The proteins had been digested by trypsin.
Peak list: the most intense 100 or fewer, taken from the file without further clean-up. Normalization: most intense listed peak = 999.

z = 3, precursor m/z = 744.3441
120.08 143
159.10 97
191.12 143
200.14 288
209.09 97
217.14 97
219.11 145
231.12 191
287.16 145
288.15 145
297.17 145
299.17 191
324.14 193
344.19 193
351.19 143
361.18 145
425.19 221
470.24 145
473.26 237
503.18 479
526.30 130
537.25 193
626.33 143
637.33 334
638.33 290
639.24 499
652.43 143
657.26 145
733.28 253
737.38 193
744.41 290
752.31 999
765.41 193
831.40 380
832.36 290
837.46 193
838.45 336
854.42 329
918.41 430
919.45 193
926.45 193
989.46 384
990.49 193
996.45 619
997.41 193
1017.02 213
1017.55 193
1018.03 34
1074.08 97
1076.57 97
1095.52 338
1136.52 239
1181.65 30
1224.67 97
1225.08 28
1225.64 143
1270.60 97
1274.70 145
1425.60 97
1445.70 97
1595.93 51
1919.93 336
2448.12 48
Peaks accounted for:
120.08: imm F
344.19: PFV internal
425.19: b8++
537.25: y4+
639.24: b6+
752.31: b7+
831.40: y6+
854.42: y7-CH4SO+
918.41: y7+
989.46: y8+
996.45: b9+
1095.52: b10+
1136.52: y9+
Assignment: ADHADEIPFVFASFFWGM[Oxidation]K (99%)
Modified residues: oxidation on M18
Elemental formula: C107H143N23O28S
Calculated monoisotopic mass: 2230.0194 Da
Explained intensity: 37%
Precursor neutral mass: 2230.010 Da
Residues whose order the peaks leave open: A1-E6, W16-K19